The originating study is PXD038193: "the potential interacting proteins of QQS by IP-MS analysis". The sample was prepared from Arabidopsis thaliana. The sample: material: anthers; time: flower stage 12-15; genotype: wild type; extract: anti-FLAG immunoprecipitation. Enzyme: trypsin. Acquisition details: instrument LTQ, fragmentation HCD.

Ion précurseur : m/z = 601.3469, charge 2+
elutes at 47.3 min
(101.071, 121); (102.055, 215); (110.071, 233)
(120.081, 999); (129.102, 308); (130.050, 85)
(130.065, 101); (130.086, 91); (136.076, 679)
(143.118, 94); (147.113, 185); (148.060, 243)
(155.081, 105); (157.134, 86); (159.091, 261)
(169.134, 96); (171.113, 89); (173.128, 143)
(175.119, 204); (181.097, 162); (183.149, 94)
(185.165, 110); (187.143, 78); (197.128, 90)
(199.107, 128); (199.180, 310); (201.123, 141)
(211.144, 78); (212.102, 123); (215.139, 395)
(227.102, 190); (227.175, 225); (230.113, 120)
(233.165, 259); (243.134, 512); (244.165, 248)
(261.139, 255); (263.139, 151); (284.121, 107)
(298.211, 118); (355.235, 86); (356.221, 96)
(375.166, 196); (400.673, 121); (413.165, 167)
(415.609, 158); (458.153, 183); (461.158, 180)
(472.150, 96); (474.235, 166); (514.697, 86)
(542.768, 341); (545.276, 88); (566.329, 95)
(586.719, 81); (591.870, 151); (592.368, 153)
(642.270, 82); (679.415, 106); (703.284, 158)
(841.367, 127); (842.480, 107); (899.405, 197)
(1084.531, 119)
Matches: {"ILAVAPNYVIE": 0.99}
Monoisotopic mass: 1200.6754 Da
Explained intensity: 29%
Precursor neutral mass: 1200.679 Da
Fragment matches:
(101.071, 121) <?>; (102.055, 215) <immonium E>; (110.071, 233) <?>
(120.081, 999) <?>; (129.102, 308) <?>; (130.050, 85) <y1-H2O>
(130.065, 101) <?>; (130.086, 91) <?>; (136.076, 679) <immonium Y>
(143.118, 94) <?>; (147.113, 185) <?>; (148.060, 243) <y1>
(155.081, 105) <?>; (157.134, 86) <?>; (159.091, 261) <?>
(169.134, 96) <?>; (171.113, 89) <?>; (173.128, 143) <?>
(175.119, 204) <?>; (181.097, 162) <?>; (183.149, 94) <?>
(185.165, 110) <?>; (187.143, 78) <?>; (197.128, 90) <?>
(199.107, 128) <?>; (199.180, 310) <a2>; (201.123, 141) <?>
(211.144, 78) <?>; (212.102, 123) <?>; (215.139, 395) <?>
(227.102, 190) <?>; (227.175, 225) <b2>; (230.113, 120) <?>
(233.165, 259) <?>; (243.134, 512) <y2-H2O>; (244.165, 248) <?>
(261.139, 255) <y2>; (263.139, 151) <?>; (284.121, 107) <?>
(298.211, 118) <b3>; (355.235, 86) <internal-LAVA>; (356.221, 96) <?>
(375.166, 196) <internal-PNY>; (400.673, 121) <?>; (413.165, 167) <?>
(415.609, 158) <?>; (458.153, 183) <?>; (461.158, 180) <?>
(472.150, 96) <?>; (474.235, 166) <internal-PNYV>; (514.697, 86) <?>
(542.768, 341) <?>; (545.276, 88) <?>; (566.329, 95) <?>
(586.719, 81) <?>; (591.870, 151) <?>; (592.368, 153) <?>
(642.270, 82) <?>; (679.415, 106) <b7>; (703.284, 158) <?>
(841.367, 127) <?>; (842.480, 107) <b8>; (899.405, 197) <?>
(1084.531, 119) <?>